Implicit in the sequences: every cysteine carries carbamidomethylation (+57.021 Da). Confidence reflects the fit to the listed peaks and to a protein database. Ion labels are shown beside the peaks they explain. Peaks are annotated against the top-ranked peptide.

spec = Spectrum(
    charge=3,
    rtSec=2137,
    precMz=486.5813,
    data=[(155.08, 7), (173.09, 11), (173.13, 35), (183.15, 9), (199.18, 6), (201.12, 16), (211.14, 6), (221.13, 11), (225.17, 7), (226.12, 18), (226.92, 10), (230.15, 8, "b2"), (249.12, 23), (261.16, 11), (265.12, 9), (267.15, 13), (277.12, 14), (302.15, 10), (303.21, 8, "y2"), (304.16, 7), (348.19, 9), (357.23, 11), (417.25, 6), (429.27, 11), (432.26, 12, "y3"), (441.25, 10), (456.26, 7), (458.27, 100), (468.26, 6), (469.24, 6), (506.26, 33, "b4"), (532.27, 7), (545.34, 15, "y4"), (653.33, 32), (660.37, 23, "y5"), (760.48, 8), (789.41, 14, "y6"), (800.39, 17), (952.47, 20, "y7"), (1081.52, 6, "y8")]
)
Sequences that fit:
- TKFEYEDLERK, very strong, 99%
Modifications: none; Intensity explained: 24%; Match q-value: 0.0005; Order taken from the database: T1-K2, R10-K11

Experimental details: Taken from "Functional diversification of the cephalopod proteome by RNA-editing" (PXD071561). The sample was taken from Doryteuthis pealeii. Protease for the digest: trypsin. Acquisition: HCD on Orbitrap Exploris 480.